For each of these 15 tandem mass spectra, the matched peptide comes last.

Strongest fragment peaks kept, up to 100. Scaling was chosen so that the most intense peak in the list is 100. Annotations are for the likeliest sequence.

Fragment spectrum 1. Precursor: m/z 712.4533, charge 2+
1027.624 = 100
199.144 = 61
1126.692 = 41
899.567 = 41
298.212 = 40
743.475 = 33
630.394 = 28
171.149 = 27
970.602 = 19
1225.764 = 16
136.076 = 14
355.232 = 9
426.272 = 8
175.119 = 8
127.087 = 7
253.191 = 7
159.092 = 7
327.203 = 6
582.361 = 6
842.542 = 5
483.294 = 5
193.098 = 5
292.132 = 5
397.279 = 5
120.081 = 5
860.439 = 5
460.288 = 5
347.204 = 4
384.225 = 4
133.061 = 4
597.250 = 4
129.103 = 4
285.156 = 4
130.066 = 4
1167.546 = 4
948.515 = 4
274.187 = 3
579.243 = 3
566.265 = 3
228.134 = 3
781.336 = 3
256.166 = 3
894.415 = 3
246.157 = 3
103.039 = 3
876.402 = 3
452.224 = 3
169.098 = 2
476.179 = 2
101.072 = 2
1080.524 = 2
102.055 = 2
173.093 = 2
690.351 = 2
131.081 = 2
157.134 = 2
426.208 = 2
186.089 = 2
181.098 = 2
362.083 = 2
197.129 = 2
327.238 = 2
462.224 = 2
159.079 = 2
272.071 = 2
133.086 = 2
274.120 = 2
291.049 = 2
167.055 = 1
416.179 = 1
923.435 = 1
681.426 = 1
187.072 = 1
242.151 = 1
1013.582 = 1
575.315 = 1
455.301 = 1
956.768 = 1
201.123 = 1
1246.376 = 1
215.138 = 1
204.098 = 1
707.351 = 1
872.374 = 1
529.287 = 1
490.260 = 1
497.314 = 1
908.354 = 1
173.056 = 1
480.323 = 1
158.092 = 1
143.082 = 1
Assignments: y1 +R 175.119 | y2 +A 246.157 | y3 +T 347.204 | y4 +L 460.288 | y6 +GL 630.394 | y7 +I 743.475 | y8 +V 842.542 | y9 +G 899.567 | y10 +A 970.602 | y11 +G 1027.624 | y12 +V 1126.692 | y13 +V 1225.764 | b2 +VV 199.144 | b3 +V 298.212 | b4 +V 397.279 | b7 +GAG 582.361 | b8 +V 681.426 | y1-17 158.092 | a2 171.149 | int. TA 173.093 | int. GAG 186.089 | int. LT-18 197.129 | int. LT 215.138 | int. VGA 228.134 | int. VVG 256.166 | int. VGAG 285.156 | int. VVGA 327.203 | int. VVVG 355.232
Rank 1: VVVVGAGVIGLLTAR (firm)
Chemical formula: C65H118N18O17
Error: -0.1 ppm
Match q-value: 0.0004

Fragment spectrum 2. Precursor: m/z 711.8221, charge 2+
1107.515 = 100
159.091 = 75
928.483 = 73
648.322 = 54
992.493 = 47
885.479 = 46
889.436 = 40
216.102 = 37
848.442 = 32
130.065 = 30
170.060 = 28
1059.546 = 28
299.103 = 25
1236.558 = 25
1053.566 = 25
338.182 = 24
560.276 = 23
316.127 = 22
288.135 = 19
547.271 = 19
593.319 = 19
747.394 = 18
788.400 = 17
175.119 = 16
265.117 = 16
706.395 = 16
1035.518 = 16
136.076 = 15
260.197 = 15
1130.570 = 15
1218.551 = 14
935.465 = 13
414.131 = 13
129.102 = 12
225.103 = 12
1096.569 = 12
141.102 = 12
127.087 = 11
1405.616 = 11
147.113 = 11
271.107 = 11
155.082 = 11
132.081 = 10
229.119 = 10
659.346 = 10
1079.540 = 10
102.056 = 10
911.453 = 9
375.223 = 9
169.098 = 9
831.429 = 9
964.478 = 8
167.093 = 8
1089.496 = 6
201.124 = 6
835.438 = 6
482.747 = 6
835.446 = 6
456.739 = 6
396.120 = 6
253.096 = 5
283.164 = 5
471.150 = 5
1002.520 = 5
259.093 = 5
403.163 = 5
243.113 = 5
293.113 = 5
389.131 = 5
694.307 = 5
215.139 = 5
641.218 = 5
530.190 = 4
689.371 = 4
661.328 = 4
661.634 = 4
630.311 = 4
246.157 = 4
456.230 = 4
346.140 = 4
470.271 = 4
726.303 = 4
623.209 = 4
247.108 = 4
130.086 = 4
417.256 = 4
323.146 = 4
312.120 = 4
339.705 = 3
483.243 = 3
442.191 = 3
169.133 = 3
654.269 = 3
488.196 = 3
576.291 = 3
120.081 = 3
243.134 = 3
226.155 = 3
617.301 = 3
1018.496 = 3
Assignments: y1 +K 147.113 | y2 +L 260.197 | y3 +D 375.223 | y5 +GD 547.271 | y6 +T 648.322 | y7 +V 747.394 | y8 +T 848.442 | y9 +S 935.465 | y10 +G 992.493 | y11 +D 1107.515 | y12 +E 1236.558 | b2 +WE 316.127 | y1-18 129.102 | y1-17 130.086 | y6-18 630.311 | y11-18 1089.496 | y12-18 1218.551 | a2 288.135 | a3 403.163 | int. EDGS 389.131 | imm(E) 102.056 | imm(W) 159.091
Rank 1: WEDGSTVTGDDLK (firm)
Chemical formula: C60H91N15O25
Error: -1.0 ppm
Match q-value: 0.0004

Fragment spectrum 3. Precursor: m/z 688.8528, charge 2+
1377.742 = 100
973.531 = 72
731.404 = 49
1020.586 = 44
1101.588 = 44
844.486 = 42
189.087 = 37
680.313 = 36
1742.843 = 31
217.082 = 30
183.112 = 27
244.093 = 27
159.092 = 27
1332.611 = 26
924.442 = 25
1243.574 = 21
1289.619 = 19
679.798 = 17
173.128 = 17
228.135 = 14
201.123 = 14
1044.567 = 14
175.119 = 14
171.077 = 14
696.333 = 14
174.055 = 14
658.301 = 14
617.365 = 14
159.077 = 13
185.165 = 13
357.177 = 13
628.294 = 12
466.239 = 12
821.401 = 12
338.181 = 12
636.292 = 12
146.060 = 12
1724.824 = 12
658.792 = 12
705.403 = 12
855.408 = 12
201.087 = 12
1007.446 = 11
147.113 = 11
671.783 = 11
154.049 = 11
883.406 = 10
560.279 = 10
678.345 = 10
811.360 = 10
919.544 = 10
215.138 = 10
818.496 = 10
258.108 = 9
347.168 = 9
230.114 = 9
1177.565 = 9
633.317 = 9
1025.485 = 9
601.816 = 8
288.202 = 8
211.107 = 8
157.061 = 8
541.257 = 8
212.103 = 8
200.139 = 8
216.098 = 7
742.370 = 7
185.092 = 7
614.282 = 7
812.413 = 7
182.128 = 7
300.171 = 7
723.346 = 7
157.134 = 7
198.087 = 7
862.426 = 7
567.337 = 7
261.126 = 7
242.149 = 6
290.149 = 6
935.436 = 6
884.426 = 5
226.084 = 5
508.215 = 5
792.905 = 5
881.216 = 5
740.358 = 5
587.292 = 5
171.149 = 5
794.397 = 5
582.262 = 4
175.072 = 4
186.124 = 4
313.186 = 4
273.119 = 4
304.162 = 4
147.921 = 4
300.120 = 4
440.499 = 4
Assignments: y1 +R 175.119 | y2 +E 304.162 | y5 +SLL 617.365 | y6 +N 731.404 | y7 +L 844.486 | y8 +E 973.531 | y9 +A 1044.567 | y10 +G 1101.588 | y11^2 +T 601.816 | b2 +SS 175.072 | b2-18 157.061 | b3-18 258.108 | b7-18 628.294 | int. TGA-18 212.103 | int. TGA 230.114 | int. ELN 357.177
Rank 1: SSTGAELNSLLER (firm)
Chemical formula: C56H97N17O23
Error: -2.4 ppm
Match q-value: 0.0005

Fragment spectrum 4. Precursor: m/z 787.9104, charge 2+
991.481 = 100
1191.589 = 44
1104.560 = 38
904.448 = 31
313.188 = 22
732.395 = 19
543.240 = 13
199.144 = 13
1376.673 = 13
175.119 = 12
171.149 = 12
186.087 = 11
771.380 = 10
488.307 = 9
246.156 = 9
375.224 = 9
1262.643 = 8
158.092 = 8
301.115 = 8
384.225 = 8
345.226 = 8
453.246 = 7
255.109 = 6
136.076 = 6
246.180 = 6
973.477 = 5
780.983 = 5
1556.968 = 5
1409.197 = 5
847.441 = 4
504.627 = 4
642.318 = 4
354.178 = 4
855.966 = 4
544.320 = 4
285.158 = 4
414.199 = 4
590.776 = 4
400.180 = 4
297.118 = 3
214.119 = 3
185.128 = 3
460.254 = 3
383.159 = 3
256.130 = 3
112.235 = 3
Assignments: y1 +R 175.119 | y2 +A 246.156 | y6 544.320 | y8 +TS 732.395 | y10 +GD 904.448 | y11 +S 991.481 | y12 +I 1104.560 | y13 +S 1191.589 | y14 +A 1262.643 | y15 +N 1376.673 | b2 +VV 199.144 | b3 +N 313.188 | b4 +A 384.225 | y1-17 158.092 | y11-18 973.477 | b5-18 453.246 | a2 171.149 | int. LA 185.128 | int. NA 186.087 | int. VN 214.119 | int. VNA 285.158
Rank 1: VVNASISGDTSAGGLAR (firm)
Chemical formula: C64H111N21O25
Error: +0.2 ppm
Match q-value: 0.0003

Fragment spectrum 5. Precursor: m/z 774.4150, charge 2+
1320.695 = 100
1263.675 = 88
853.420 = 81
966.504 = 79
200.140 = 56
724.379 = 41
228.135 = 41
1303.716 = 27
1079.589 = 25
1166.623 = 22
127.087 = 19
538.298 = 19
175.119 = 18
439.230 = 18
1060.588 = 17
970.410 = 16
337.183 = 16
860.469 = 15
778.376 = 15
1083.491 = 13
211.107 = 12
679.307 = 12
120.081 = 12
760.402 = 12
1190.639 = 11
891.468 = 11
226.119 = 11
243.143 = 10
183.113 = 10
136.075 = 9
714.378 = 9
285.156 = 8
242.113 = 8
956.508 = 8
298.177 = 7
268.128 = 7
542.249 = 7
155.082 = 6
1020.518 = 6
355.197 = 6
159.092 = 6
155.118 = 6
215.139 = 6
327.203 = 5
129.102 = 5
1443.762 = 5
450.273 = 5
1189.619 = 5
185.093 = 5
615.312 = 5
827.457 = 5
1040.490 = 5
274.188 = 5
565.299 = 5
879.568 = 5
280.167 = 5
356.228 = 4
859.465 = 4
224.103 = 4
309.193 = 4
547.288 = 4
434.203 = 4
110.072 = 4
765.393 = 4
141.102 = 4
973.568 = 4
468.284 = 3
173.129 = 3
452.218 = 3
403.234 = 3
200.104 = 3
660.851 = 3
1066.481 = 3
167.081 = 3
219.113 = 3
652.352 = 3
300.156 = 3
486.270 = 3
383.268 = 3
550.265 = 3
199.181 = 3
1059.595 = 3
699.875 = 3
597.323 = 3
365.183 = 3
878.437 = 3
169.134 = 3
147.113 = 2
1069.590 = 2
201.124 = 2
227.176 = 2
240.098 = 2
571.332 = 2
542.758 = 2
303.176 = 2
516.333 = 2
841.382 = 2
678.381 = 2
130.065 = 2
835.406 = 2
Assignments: y1 +R 175.119 | y3 +TY 439.230 | y4 +V 538.298 | y5 +W 724.379 | y6 +E 853.420 | y7 +I 966.504 | y8 +L 1079.589 | y9 +S 1166.623 | y10 +P 1263.675 | y11 +G 1320.695 | y11^2 660.851 | b2 +NL 228.135 | b3 +G 285.156 | y6-18 835.406 | b2-17 211.107 | b3-17 268.128 | b4-17 365.183 | b5-17 452.218 | b6-17 565.299 | b7-17 678.381 | a2 200.140 | int. GP-28 127.087 | int. GP 155.082 | int. PS-18 167.081 | int. SL-28 173.129 | int. SL-18 183.113 | int. PS 185.093 | int. LI-28 199.181 | int. SL 201.124 | int. GPS-18 224.103 | int. LI 227.176 | int. GPS 242.113 | int. PSL-18 280.167 | int. PSL 298.177 | int. LGPS 355.197 | int. WVTY 550.265 | imm(Y) 136.075 | imm(W) 159.092
Rank 1: NLGPSLIEWVTYR (firm)
Chemical formula: C72H110N18O20
Error: +0.7 ppm
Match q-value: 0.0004

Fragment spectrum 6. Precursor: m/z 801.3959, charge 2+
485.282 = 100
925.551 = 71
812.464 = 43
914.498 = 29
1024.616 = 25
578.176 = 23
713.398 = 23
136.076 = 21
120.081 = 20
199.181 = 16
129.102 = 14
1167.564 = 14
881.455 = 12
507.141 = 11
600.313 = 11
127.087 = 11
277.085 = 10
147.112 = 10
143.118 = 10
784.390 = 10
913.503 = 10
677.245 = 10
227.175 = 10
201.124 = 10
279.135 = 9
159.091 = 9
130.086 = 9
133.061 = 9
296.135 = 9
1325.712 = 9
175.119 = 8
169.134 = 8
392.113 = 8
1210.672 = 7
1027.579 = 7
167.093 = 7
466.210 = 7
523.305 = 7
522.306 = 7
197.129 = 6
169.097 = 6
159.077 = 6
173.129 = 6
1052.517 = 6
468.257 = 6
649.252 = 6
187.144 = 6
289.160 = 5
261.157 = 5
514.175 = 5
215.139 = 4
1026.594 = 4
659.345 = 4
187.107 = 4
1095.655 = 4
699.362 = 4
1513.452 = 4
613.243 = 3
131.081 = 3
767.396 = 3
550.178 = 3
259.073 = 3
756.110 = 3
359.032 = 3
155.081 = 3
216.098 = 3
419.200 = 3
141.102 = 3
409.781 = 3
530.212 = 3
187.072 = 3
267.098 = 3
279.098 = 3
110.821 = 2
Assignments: y1 +R 175.119 | y2 +N 289.160 | y4 +PV 485.282 | y5 +D 600.313 | y6 +L 713.398 | y7 +V 812.464 | y8 +I 925.551 | y9 +V 1024.616 | y10 +A 1095.655 | y11 +D 1210.672 | y12 +D 1325.712 | b2 +M(ox)E 277.085 | b3 +D 392.113 | b4 +D 507.141 | b5 +A 578.176 | b6 +V 677.245 | y4-17 468.257 | b2-18 259.073 | b5-64 514.175 | a6 649.252 | int. DA-28 159.077 | int. PV-28 169.134 | int. DA 187.072 | int. PV 197.129
Rank 1: M(ox)EDDAVIVLDPVNR (firm)
Chemical formula: C67H112N18O25S
Error: +0.4 ppm
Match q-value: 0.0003

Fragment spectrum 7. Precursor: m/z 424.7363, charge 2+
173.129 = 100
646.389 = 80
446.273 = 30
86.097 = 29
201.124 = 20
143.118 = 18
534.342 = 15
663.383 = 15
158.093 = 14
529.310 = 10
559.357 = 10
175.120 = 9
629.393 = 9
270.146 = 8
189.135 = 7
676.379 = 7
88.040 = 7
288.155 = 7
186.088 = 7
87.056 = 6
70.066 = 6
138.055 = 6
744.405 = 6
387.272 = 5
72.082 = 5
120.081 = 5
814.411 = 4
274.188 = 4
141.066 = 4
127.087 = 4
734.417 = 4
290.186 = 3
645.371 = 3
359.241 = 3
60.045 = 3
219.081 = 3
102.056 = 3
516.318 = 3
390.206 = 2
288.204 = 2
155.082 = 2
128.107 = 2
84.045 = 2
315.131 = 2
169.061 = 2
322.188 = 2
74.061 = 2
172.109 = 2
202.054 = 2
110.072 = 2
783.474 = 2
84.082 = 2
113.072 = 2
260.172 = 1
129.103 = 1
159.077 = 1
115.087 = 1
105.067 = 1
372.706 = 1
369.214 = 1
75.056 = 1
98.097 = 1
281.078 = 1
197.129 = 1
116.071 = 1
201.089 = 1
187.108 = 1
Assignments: y1 +R 175.120 | y2 +V 274.188 | y3 +L 387.272 | y4 +F 534.342 | y5 +E 663.383 | y6 +A 734.417 | b2 +NA 186.088 | b3 +E 315.131 | y5-18 645.371 | b2-17 169.061 | a1 87.056 | a2 158.093 | int. EFL 390.206 | imm(V) 72.082 | imm(E-18) 84.045 | imm(L/I) 86.097 | imm(E) 102.056 | imm(F) 120.081
Rank 1: NAEFLVR (firm)
Chemical formula: C38H61N11O11
Error: +3.3 ppm
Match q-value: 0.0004

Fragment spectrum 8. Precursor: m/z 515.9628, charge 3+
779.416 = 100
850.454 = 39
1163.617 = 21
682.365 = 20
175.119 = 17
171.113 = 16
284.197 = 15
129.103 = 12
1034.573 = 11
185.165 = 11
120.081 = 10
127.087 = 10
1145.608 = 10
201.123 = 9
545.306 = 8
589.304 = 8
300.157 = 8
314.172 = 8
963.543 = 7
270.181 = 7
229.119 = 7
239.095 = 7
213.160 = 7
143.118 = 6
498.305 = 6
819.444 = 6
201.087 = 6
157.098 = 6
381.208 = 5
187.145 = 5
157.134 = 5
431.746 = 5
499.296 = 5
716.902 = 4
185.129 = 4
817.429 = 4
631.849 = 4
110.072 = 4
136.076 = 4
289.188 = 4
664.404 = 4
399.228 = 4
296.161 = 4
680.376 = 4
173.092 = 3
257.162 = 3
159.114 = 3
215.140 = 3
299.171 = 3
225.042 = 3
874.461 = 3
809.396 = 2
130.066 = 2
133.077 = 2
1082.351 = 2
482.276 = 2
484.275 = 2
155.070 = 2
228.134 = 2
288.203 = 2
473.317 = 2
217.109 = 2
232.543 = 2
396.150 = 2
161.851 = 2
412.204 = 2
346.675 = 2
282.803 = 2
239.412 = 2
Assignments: y1 +R 175.119 | y5 545.306 | y6 +H 682.365 | y7 +P 779.416 | y8 +A 850.454 | y9 +L 963.543 | y9^2 482.276 | y10 +A 1034.573 | y11 +E 1163.617 | y12^2 +V 631.849 | y14^2 +GL 716.902 | b2 +IG 171.113 | b3 +L 284.197 | y7-18^2 381.208 | y11-18 1145.608 | a2 143.118 | int. AL-28 157.134 | int. EA-28 173.092 | int. AL 185.129 | int. LV-28 185.165 | int. EA 201.087 | int. VE-28 201.123 | int. LV 213.160 | int. VE 229.119 | int. GLV 270.181 | int. EAL-18 296.161 | int. VEA 300.157 | int. EAL 314.172 | imm(H) 110.072
Rank 1: IGLVEALAPHGLAER (firm)
Chemical formula: C69H116N20O20
Error: -0.6 ppm
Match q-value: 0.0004

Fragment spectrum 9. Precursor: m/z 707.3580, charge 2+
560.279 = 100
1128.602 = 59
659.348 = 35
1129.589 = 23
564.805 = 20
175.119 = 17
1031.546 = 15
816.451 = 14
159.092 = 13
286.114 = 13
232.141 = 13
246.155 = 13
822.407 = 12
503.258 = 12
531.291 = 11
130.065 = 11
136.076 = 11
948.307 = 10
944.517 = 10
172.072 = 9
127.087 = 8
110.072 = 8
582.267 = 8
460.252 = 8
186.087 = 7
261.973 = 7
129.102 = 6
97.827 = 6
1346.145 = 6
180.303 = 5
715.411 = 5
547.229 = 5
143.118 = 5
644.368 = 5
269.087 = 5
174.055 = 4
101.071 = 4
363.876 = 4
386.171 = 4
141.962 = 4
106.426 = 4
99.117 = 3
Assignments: y1 +R 175.119 | y2 +G 232.141 | y4 +LD 460.252 | y5 +A 531.291 | y6 +L 644.368 | y7 +A 715.411 | y8 +T 816.451 | y10 +GA 944.517 | y11 +S 1031.546 | y12 +P 1128.602 | y12^2 564.805 | b2 +NG 172.072 | b3 +N 286.114 | b3-17 269.087
Rank 1: NGNPSGATALALDGR (firm)
Chemical formula: C57H96N20O22
Error: +0.5 ppm
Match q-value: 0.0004

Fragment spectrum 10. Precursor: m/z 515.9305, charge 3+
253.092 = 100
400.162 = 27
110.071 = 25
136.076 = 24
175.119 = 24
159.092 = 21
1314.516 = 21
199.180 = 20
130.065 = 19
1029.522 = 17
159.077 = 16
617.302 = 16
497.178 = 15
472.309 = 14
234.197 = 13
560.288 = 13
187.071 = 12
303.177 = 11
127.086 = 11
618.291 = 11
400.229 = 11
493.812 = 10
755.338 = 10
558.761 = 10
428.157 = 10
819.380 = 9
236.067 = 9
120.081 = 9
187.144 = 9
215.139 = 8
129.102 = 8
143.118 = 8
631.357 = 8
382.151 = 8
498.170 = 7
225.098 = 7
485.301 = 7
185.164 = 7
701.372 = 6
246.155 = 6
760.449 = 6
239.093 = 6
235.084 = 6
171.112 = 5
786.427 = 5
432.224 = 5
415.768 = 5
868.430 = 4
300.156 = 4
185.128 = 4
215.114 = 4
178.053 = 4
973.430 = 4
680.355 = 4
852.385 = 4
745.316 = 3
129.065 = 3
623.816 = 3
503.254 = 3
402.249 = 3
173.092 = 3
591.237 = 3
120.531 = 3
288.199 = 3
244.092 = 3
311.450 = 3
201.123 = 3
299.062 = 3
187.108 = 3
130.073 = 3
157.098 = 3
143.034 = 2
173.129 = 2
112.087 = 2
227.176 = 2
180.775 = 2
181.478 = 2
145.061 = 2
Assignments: y1 +R 175.119 | y3 +QE 432.224 | y5 +AD 618.291 | y6 +H 755.338 | y7 +I 868.430 | y8^2 +H 503.254 | y10^2 +LQ 623.816 | y11^2 +L 680.355 | b2 +DA 187.071 | b3 +L 300.156 | y9-17^2 558.761 | a2 159.077 | imm(H) 110.071 | imm(R-17) 112.087
Rank 1: DALLQHIHADQER (firm)
Chemical formula: C65H104N22O22
Error: +0.1 ppm
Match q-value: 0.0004

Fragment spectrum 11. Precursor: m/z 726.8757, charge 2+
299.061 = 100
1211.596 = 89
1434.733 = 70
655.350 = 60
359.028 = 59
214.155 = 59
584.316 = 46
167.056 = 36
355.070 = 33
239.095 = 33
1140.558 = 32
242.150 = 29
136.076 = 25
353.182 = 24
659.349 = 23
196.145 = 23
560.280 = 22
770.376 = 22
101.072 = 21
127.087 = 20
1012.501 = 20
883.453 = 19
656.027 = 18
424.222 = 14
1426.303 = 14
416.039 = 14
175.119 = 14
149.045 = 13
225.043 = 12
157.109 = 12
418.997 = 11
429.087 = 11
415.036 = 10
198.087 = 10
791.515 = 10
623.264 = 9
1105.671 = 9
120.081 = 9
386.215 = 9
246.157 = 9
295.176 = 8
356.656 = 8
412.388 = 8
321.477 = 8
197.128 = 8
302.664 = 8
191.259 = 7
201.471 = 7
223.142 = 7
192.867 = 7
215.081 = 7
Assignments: y1 +R 175.119 | y3 +PN 386.215 | y5 +PT 584.316 | y6 +A 655.350 | y7 +D 770.376 | y8 +L 883.453 | y9 +E 1012.501 | y11 +GA 1140.558 | y12 +A 1211.596 | b2 +QI 242.150 | y1-18 157.109 | b3-18 295.176 | b4-17 353.182 | b5-17 424.222 | a1 101.072 | a2 214.155
Rank 1: QIAGAELDAPTPNR (firm)
Chemical formula: C61H101N19O22
Error: -0.0 ppm
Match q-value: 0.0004

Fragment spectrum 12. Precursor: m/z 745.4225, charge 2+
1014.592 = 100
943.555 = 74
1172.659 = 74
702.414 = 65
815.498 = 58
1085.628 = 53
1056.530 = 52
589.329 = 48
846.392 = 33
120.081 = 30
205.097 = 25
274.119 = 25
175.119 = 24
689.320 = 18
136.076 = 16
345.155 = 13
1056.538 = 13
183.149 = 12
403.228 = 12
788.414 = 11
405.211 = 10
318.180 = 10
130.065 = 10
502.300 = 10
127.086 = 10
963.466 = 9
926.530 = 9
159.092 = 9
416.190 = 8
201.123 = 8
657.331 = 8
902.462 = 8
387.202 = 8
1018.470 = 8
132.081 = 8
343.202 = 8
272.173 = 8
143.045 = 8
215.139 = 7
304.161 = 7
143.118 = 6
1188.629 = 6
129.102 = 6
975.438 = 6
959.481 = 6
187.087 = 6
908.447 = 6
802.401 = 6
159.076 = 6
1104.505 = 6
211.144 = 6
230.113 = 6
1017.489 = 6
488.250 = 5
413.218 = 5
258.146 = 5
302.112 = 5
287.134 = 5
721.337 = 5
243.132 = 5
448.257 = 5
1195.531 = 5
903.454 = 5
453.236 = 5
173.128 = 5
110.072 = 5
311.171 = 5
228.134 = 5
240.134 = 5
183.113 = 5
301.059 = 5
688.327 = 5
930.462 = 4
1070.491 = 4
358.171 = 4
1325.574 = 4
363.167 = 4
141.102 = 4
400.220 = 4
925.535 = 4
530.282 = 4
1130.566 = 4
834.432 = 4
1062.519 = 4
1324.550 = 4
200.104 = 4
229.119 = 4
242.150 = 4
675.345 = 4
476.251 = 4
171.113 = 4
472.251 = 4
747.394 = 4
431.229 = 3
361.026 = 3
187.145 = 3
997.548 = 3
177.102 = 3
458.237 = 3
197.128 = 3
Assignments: y1 +R 175.119 | y2 +E 304.161 | y3 +V 403.228 | y4 +V 502.300 | y5 +S 589.329 | y6 +L 702.414 | y7 +L 815.498 | y8 +Q 943.555 | y9 +A 1014.592 | y10 +A 1085.628 | y11 +S 1172.659 | b2 +FG 205.097 | b3 +L 318.180 | b4 +S 405.211 | b5 +A 476.251 | b7 +AQ 675.345 | y2-17 287.134 | y8-17 926.530 | b2-18 187.087 | b4-18 387.202 | b5-18 458.237 | b7-18 657.331 | a2 177.102 | a5 448.257 | int. GL-28 143.118 | int. SA 159.076 | int. GL 171.113 | int. LS-28 173.128 | int. LS-18 183.113 | int. AQ 200.104 | int. LS 201.123 | int. VE 229.119 | int. SAA 230.113 | int. GLS-18 240.134 | int. QL 242.150 | int. GLS 258.146 | int. SAAQ 358.171 | imm(F) 120.081
Rank 1: FGLSAAQLLSVVER (firm)
Chemical formula: C67H112N18O20
Error: +0.3 ppm
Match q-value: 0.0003

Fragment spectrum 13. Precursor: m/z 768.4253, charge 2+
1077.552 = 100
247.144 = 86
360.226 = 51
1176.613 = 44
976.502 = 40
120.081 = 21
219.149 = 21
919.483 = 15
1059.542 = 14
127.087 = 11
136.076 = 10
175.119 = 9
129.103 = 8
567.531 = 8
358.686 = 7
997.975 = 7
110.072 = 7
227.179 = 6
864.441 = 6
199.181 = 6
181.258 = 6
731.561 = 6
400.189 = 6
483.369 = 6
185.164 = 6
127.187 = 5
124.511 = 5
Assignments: y11 919.483 | y12 +G 976.502 | y13 +T 1077.552 | y14 +V 1176.613 | b2 +VF 247.144 | b3 +L 360.226 | y1-18 129.103 | y13-18 1059.542 | a2 219.149 | imm(F) 120.081
Rank 1: VFLVTGGSSGLGAATAK (good)
Chemical formula: C68H114N18O22
Error: +0.4 ppm
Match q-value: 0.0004

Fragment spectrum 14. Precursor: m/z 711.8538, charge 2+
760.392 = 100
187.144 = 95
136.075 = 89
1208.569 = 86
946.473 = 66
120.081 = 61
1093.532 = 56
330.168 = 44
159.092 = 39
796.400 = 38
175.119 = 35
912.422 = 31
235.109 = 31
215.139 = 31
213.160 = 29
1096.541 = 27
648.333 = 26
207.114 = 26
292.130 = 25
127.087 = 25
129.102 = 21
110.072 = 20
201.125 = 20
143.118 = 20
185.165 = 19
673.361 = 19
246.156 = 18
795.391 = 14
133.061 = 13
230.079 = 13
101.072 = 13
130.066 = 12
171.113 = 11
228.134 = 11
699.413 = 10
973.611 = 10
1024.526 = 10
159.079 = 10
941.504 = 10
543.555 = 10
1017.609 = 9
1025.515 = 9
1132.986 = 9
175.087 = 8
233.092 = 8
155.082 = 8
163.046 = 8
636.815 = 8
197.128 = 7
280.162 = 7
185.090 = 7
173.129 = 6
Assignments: y1 +R 175.119 | y2 +A 246.156 | y6 673.361 | y7 +S 760.392 | y8 +W 946.473 | y9 +F 1093.532 | y10 +D 1208.569 | b2 +TL 215.139 | b3 +D 330.168 | b2-18 197.128 | a2 187.144 | int. NL 228.134 | imm(F) 120.081 | imm(W) 159.092
Rank 1: TLDFWSANLEAR (firm)
Chemical formula: C64H95N17O20
Error: -0.6 ppm
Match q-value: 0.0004

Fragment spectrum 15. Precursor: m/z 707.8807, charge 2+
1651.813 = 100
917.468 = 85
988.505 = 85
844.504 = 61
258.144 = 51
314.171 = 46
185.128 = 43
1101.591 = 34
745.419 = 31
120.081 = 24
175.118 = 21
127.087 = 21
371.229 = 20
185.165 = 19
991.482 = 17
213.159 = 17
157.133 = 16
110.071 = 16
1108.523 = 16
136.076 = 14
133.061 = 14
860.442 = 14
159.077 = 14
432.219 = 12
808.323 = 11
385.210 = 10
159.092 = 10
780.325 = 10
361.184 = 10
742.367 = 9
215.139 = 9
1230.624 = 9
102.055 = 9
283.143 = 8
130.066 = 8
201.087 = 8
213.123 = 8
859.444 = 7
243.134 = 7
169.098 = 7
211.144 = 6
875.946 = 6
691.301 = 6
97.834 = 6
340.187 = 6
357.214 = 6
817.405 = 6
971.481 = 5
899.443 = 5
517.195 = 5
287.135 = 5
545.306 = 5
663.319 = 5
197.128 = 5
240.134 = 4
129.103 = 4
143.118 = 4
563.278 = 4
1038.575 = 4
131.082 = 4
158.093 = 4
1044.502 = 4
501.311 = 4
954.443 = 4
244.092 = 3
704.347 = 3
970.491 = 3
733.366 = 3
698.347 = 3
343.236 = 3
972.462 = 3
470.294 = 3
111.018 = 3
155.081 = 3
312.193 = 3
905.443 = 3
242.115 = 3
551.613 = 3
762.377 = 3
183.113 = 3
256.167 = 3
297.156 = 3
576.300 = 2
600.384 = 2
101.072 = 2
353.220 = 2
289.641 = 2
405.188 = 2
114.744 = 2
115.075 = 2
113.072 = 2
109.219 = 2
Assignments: y1 +R 175.118 | y3 +GE 361.184 | y4 +A 432.219 | y5 +L 545.306 | y7 +SL 745.419 | y8 +D 860.442 | y9 +G 917.468 | y10 +A 988.505 | y11 +L 1101.591 | y12 +E 1230.624 | b2 +LA 185.128 | b3 +E 314.171 | y1-17 158.093 | y2-17 287.135 | y10-18 970.491 | y10-17 971.481 | a2 157.133 | int. AGD 244.092 | int. AELA 385.210 | imm(E) 102.055
Rank 1: LAELAGDSLLAGER (firm)
Chemical formula: C60H103N17O22
Error: +0.3 ppm
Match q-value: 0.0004

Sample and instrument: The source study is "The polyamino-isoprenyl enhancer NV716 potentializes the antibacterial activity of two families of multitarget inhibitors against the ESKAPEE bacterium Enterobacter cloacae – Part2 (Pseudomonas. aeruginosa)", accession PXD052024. Species sampled: Pseudomonas aeruginosa BWHPSA046. Digested with trypsin. Spectra from Q Exactive Plus. The peak lists were processed by MaxQuant, which moves fragments of known charge to their 1+ m/z.